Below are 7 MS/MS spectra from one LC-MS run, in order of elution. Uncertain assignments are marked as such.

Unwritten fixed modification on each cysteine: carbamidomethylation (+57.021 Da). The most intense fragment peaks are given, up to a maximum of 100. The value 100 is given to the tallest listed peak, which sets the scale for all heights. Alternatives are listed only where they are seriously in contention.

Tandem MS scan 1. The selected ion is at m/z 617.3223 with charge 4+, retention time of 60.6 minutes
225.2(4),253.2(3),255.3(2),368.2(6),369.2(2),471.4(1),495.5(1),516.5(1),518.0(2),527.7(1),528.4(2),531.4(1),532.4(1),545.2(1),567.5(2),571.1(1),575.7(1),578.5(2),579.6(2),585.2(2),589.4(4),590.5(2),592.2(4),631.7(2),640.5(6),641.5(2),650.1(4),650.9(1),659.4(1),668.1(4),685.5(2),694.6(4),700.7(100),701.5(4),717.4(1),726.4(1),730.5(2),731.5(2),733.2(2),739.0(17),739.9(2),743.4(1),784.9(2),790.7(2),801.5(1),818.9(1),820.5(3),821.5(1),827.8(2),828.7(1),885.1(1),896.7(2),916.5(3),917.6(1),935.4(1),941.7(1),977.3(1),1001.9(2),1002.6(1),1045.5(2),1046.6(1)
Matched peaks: 916.5 y(9) | 1045.5 y(10) +E | 640.5 y(12)^2+ +PH | 827.8 y(15)^2+ +EFV | 896.7 y(16)^2+ +H | 668.1 y(18)^3+ +PL | 700.7 y(19)^3+ +P | 739.0 y(20)^3+ +D | 253.2 b(2) +(+26)-LL | 368.2 b(3) +D | 225.2 a(2) | 369.2 b(3) M+1 | 917.6 y(9) M+1 | 1046.6 y(10) M+1
Potential peptides:
* (+26)-LLDPPLHEFVPHEDAAQAELAK	strong
Cleavages seen: 8 of 21
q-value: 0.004
Source protein: pyruvate, phosphate dikinase (TCDM_00696, V5BBD4)
Species: Trypanosoma cruzi

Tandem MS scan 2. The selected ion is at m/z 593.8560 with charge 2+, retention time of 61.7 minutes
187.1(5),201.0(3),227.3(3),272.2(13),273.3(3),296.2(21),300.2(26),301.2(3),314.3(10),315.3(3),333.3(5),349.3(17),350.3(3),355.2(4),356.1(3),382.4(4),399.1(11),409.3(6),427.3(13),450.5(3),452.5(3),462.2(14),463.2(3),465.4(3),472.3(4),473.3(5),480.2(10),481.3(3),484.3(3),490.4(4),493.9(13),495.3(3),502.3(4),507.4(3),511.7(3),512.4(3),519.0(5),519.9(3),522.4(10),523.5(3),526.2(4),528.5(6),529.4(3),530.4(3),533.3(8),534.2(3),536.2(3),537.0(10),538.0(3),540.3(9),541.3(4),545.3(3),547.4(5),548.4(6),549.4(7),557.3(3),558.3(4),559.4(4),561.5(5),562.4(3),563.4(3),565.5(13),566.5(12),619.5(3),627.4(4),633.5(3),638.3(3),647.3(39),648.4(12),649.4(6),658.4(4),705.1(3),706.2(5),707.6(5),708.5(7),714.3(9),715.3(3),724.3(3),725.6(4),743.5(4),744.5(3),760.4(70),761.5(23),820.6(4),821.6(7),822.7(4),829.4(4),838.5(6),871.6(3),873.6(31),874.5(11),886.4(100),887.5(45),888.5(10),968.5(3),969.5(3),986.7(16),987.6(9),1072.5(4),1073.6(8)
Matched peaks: 349.3 y(3) +SS(fo)K | 462.2 y(4) +L | 533.3 y(5) +A | 647.3 y(6) +N | 760.4 y(7) +L | 873.6 y(8) +L | 986.7 y(9) +L | 493.9 y(9)^2+ | 314.3 b(3) +LSL | 427.3 b(4) +L | 540.3 b(5) +L | 725.6 b(7) +NA | 838.5 b(8) +L | 296.2 b(3)-H2O | 409.3 b(4)-H2O | 522.4 b(5)-H2O | 707.6 b(7)-H2O | 708.5 b(7)-NH3 | 820.6 b(8)-H2O | 821.6 b(8)-NH3 | 350.3 y(3) M+1 | 463.2 y(4) M+1 | 523.5 b(5)-H2O M+1 | 534.2 y(5) M+1 | 541.3 b(5) M+1 | 648.4 y(6) M+1 | 761.5 y(7) M+1 | 822.7 b(8)-NH3 M+1 | 874.5 y(8) M+1 | 987.6 y(9) M+1
Potential peptides:
* LSLLLNALSS(fo)K	weak
* LSLLLNALS(fo)SK	very weak
The site of the modification is ambiguous.
Source protein: Gim5A protein (TCDM_00118, V5BTC6)
Species: Trypanosoma cruzi

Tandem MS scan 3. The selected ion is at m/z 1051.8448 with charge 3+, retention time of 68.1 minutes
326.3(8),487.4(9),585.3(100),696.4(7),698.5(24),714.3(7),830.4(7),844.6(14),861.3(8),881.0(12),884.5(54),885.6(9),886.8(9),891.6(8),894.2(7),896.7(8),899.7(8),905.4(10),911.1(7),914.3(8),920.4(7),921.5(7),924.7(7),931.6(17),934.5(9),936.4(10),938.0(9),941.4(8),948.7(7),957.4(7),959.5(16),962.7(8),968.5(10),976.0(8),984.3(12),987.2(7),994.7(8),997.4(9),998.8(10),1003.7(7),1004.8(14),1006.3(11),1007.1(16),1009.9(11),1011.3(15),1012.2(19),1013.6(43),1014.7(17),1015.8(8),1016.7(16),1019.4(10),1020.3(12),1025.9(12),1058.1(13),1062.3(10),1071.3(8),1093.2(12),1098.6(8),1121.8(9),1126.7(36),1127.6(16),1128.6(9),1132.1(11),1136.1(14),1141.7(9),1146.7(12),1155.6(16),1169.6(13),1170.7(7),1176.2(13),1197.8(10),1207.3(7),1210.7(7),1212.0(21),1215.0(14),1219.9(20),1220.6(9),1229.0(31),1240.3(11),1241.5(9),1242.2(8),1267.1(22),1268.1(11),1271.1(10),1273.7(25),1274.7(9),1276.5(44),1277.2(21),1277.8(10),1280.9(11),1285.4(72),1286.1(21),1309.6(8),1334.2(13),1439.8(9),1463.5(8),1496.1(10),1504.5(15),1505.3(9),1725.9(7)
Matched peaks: 585.3 y(5) | 698.5 y(6) +I | 884.5 y(7) +W | 1013.6 y(8) +E | 1126.7 y(9) +I | 1273.7 y(10) +F | 984.3 y(16)^2+ | 1212.0 y(20)^2+ | 1277.2 y(21)^2+ +M | 1463.5 y(24)^2+ +DEQ | 959.5 b(8) | 1071.3 b(18)^2+ | 1229.0 b(20)^2+ +EW | 1285.4 b(21)^2+ +I | 1504.5 b(25)^2+ | 326.3 b(3)-H2O | 714.3 b(6)-H2O | 1169.6 b(10)-H2O | 941.4 b(16)^2+ or b(8)-H2O | 885.6 y(7) M+1 | 1127.6 y(9) M+1 | 1170.7 b(10)-H2O M+1 | 1274.7 y(10) M+1
Potential peptides:
* EVDEQMLNVQ(deam)NKNSSYFIEWIPNNIK	very weak
* EVDEQMLNVQNKN(deam)SSYFIEWIPNNIK	very weak
* EVDEQMLNVQN(deam)KNSSYFIEWIPNNIK	very weak
The site of the modification is ambiguous.

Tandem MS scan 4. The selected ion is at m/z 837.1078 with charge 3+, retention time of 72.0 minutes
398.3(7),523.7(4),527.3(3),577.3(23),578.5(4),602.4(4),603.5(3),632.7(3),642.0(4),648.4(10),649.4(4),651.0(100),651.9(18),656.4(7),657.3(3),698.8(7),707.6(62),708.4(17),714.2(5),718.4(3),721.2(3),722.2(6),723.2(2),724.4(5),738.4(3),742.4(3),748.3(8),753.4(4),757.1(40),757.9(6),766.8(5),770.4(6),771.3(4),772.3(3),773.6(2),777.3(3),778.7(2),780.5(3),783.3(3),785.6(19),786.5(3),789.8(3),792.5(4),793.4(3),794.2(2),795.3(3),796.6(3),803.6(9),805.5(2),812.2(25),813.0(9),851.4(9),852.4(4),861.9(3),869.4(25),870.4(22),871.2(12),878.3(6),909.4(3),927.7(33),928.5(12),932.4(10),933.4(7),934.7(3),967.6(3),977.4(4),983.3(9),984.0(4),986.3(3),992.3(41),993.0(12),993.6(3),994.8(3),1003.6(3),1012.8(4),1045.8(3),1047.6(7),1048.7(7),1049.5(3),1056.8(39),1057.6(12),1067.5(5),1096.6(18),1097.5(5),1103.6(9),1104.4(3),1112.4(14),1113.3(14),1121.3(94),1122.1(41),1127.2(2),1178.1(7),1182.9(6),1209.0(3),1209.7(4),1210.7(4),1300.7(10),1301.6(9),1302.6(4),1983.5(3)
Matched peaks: 577.3 y(5) | 648.4 y(6) +A | 932.4 y(8) +FH | 602.4 y(11)^2+ +GTI | 1300.7 y(12) +P | 651.0 y(12)^2+ | 707.6 y(13)^2+ +L | 757.1 y(14)^2+ +V | 927.7 y(17)^2+ +NVQ | 992.3 y(18)^2+ +E | 1056.8 y(19)^2+ +E | 1121.3 y(20)^2+ +E | 398.3 b(3) +(ac)-LLE | 527.3 b(4) +E | 656.4 b(5) +E | 770.4 b(6) +N | 869.4 b(7) +V | 1096.6 b(9) +QV | 1209.7 b(10) +L | 983.3 y(18)-H2O^2+ | 851.4 b(7)-H2O | 785.6 y(21)^3+ or y(7) | 578.5 y(5) M+1 | 649.4 y(6) M+1 | 657.3 b(5) M+1 | 771.3 b(6) M+1 | 933.4 y(8) M+1 | 1097.5 b(9) M+1 | 1301.6 y(12) M+1
Potential peptides:
* (ac)-LLEEENVQVLPGTIFHAPGFTR	strong
Cleavages seen: 13 of 21
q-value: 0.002

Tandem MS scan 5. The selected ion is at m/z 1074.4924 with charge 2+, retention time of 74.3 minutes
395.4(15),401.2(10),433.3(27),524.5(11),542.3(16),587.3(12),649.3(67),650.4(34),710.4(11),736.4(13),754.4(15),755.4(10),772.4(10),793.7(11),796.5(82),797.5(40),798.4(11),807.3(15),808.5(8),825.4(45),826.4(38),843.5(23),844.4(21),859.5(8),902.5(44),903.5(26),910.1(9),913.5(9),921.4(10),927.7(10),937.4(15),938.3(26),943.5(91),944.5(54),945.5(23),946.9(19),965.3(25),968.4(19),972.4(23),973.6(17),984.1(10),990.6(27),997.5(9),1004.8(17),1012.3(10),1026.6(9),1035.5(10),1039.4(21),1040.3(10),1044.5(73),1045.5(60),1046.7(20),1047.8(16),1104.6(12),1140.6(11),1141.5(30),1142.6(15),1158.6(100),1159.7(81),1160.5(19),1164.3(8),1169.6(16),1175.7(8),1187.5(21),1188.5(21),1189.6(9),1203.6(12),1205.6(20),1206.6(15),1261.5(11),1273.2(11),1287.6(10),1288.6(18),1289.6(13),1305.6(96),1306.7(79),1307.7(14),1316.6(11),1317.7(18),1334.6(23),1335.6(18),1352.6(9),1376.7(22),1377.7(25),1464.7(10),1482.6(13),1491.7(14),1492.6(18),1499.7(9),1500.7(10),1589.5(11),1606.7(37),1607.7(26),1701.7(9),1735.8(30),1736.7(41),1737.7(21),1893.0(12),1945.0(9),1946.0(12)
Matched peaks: -
Potential peptides: no confident match

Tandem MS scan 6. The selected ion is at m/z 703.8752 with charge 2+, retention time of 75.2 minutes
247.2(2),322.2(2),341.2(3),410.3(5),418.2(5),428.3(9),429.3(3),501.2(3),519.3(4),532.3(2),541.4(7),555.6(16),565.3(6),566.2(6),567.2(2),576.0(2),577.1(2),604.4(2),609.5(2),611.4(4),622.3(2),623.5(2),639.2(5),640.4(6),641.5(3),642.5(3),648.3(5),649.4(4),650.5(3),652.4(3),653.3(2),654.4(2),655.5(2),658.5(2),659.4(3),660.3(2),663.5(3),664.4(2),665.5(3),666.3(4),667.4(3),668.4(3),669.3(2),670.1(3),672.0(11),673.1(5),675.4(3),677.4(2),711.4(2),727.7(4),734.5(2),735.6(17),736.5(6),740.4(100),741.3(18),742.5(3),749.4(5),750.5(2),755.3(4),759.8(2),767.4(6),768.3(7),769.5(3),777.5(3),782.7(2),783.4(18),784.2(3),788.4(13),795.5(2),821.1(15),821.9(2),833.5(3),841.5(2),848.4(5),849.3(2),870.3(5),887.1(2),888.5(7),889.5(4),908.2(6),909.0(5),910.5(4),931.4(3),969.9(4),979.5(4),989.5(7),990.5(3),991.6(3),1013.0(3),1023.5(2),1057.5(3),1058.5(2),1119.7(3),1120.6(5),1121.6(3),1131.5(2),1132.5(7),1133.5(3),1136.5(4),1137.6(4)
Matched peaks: 428.3 y(4) | 541.4 y(5) +I | 654.4 y(6) +I | 888.5 y(8) +FS | 989.5 y(9) +T | 1120.6 y(10) +M | 418.2 b(3) +(ac)-IMM | 519.3 b(4) +T | 666.3 b(5) +F | 979.5 b(8) +SII | 410.3 y(4)-H2O | 501.2 b(4)-H2O | 648.3 b(5)-H2O | 848.4 b(7)-H2O | 429.3 y(4) M+1 | 849.3 b(7)-H2O M+1 | 889.5 y(8) M+1 | 990.5 y(9) M+1 | 1121.6 y(10) M+1
Potential peptides:
* (ac)-IMMTFSIIPSPK	strong
Cleavages seen: 7 of 11
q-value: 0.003

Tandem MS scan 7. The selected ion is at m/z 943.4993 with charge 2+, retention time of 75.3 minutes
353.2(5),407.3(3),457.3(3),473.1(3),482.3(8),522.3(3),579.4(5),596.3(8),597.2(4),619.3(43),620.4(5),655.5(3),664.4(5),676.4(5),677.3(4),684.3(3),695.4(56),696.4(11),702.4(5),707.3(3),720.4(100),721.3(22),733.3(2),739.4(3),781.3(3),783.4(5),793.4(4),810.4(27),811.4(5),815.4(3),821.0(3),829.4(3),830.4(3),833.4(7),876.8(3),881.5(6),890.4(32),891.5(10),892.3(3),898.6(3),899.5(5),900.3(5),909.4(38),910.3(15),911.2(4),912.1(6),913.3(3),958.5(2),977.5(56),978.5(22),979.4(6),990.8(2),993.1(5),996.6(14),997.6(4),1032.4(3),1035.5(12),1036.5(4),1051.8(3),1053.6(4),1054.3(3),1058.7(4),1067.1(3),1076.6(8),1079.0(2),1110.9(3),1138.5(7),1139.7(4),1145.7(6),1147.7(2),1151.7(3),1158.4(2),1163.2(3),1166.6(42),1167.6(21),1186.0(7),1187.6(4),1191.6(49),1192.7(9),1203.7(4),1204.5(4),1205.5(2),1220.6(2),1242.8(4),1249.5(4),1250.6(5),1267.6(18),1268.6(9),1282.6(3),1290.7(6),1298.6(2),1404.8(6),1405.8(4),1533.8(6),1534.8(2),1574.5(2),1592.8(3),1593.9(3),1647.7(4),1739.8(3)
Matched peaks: 407.3 y(3) +IFK | 522.3 y(4) +D | 619.3 y(5) +P | 720.4 y(6) +T | 833.4 y(7) +I | 890.4 y(8) +G | 977.5 y(9) +S | 1076.6 y(10) +V | 1191.6 y(11) +D | 1290.7 y(12) +V | 1404.8 y(13) +N | 1533.8 y(14) +E | 353.2 b(3) +(+26)-VNI | 482.3 b(4) +E | 596.3 b(5) +N | 695.4 b(6) +V | 810.4 b(7) +D | 909.4 b(8) +V | 996.6 b(9) +S | 1053.6 b(10) +G | 1166.6 b(11) +I | 1267.6 b(12) +T | 1592.8 b(15) +PDI | 1739.8 b(16) +F | 702.4 y(6)-H2O | 793.4 b(7)-NH3 | 1035.5 b(10)-H2O | 1249.5 b(12)-H2O | 1250.6 b(12)-NH3 | 597.2 b(5) M+1 | 620.4 y(5) M+1 | 696.4 b(6) M+1 | 721.3 y(6) M+1 | 811.4 b(7) M+1 | 891.5 y(8) M+1 | 910.3 b(8) M+1 | 997.6 b(9) M+1 | 1167.6 b(11) M+1 | 1192.7 y(11) M+1 | 1268.6 b(12) M+1 | 1405.8 y(13) M+1 | 1534.8 y(14) M+1 | 1593.9 b(15) M+1
Potential peptides:
* (+26)-VNIENVDVSGITPDIFK	strong
Cleavages seen: 14 of 16
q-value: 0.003

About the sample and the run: Taxon: Trypanosoma cruzi Dm28c. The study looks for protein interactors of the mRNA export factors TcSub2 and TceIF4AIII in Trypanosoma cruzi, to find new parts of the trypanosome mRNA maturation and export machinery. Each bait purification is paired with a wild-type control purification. The sample: strain: Dm28c; genotype: wild type. Enzyme used for proteolysis: trypsin. The spectra were recorded on LTQ Orbitrap XL ETD. Fragment masses are of low resolution, good to about 0.5 m/z.